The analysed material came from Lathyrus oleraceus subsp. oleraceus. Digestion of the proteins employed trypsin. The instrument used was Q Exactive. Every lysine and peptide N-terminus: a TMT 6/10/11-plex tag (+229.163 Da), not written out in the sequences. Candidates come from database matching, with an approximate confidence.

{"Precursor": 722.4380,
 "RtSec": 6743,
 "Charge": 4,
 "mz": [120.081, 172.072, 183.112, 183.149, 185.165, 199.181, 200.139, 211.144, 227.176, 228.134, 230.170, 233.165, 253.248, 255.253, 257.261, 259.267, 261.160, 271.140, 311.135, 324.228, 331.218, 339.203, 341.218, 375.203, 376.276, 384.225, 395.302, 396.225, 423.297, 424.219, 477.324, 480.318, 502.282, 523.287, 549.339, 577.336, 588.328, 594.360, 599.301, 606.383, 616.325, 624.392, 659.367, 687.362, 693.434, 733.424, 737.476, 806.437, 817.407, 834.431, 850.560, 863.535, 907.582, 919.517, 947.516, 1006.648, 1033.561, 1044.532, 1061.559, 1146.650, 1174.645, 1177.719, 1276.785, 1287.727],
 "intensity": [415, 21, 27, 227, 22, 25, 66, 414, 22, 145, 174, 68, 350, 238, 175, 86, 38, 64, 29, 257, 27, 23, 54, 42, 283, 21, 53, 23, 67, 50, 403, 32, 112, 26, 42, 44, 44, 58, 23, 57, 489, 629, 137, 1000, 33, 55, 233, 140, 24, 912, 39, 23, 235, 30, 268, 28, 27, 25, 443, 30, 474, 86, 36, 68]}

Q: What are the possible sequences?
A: TGNNAFINLIPLLVGNVGLIFTK
Posterior probability: 99%

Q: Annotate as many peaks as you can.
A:
mz,ion
376.276,y1
477.324,y2
624.392,y3
737.476,y4
850.560,y5
907.582,y6
1006.648,y7
1177.719,y9
1276.785,y10
331.218,b1
502.282,b3
616.325,b4
687.362,b5
834.431,b6
947.516,b7
1061.559,b8
1174.645,b9
1287.727,b10
606.383,y3-H2O
599.301,b4-NH3
817.407,b6-NH3
1044.532,b8-NH3
588.328,a4
659.367,a5
806.437,a6
919.517,a7
1033.561,a8
1146.650,a9
172.072,int GN
183.149,int IP-CO
199.181,int LI-CO
200.139,int IN-CO
211.144,int IP
227.176,int LI
228.134,int IN
233.165,int FI-CO
261.160,int FI
271.140,int VGN
324.228,int LIP
341.218,int INL
375.203,int FIN
384.225,int LVGN
423.297,int PLLV
480.318,int PLLVG
594.360,int PLLVGN
120.081,immonium F
230.170,whole tag

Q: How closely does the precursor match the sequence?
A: Calculation gives m/z 722.4360, hence an error of +2.8 ppm.

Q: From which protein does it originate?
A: 60s acidic ribosomal protein P2 (KIW84_032598, A0A9D5B233, Pisum sativum), residues 535 to 557 (other genes whose proteins hold it: 2).

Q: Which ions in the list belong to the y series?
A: y1, y2, y3, y4, y5, y6, y7, y9 and y10.